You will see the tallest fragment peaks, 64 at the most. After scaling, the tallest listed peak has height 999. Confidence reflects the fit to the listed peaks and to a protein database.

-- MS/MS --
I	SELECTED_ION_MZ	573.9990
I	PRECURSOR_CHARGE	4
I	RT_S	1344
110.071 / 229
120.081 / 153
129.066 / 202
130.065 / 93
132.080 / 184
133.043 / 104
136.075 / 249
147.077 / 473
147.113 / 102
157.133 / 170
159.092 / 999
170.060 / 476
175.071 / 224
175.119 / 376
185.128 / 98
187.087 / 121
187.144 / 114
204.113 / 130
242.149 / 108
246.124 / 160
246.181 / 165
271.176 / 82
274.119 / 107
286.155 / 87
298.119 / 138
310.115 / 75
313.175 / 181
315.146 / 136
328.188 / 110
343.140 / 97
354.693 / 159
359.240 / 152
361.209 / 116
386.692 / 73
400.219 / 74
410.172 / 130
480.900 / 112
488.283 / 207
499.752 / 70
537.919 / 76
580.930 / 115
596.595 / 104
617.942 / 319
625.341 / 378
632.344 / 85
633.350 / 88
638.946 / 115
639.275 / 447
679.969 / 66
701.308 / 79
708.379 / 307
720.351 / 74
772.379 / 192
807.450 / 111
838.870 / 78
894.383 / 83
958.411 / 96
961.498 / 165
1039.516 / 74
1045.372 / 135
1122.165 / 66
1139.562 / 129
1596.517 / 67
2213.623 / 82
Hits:
1. SSWQEGDHYTC(cam)AVM(ox)HEALR, 90%
Mass error: -0.8 ppm
Explained intensity: 47%
Bond coverage: 6 of 18
Observed mass: 2291.967 Da
Order not fixed by the main ion series: W3-V13, A17-L18
Identified fragments:
* 175.12 = y1 +R
* 359.24 = y3 +AL
* 488.28 = y4 +E
* 625.34 = y5 +H
* 313.18 = y5²⁺
* 772.38 = y6 +M(ox)
* 386.69 = y6²⁺
* 175.07 = b2 +SS
* 271.18 = y2-NH3
* 708.38 = y6-CH4SO
* 354.69 = y6-CH4SO²⁺
* 807.45 = y7-CH4SO
* 1139.56 = y10-CH4SO
* 894.38 = y15-NH3²⁺
* 958.41 = y16-NH3²⁺
* 343.14 = b3-H2O
* 147.08 = a2
* 310.12 = int. GDH
* 110.07 = imm(H)
* 133.04 = imm(C(cam))
* 136.08 = imm(Y)
* 159.09 = imm(W)

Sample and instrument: Cleavage enzyme: trypsin. Instrument = Q Exactive.